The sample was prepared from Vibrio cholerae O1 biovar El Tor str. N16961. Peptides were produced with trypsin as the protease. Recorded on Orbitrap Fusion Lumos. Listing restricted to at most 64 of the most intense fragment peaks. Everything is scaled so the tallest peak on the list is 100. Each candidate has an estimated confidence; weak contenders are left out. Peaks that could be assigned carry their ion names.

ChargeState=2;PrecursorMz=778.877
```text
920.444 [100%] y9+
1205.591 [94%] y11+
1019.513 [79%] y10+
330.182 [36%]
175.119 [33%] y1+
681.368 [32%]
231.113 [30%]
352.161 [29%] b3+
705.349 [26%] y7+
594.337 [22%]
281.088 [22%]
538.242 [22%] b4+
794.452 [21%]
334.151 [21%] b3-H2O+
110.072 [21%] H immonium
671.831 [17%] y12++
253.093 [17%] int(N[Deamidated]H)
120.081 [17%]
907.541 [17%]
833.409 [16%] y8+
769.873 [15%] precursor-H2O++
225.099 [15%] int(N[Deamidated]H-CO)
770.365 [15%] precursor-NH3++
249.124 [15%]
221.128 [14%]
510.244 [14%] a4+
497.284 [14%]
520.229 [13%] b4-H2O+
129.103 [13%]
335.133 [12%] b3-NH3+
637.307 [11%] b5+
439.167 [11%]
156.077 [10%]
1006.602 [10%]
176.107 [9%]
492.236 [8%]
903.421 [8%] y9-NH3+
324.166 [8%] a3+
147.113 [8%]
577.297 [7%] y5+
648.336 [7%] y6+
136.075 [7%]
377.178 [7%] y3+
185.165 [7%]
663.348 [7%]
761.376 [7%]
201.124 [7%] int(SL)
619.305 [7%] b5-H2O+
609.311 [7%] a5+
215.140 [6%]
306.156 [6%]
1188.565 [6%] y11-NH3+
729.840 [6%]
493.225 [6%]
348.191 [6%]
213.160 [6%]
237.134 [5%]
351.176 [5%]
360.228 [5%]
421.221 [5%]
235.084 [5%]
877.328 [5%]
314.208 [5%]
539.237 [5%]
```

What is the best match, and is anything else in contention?
VN[Deamidated]HWVSQGASLSDR
Confidence in the match: very likely

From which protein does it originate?
Small ribosomal subunit protein bS16 (rpsP, Q9KUG0), residues 57 to 70.

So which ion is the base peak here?
Identity of m/z 920.444: y9+ - the last 9 residues (SQGASLSDR), charge 1+.

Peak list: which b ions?
b3, b4 and b5.

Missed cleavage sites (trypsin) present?
Count: 0.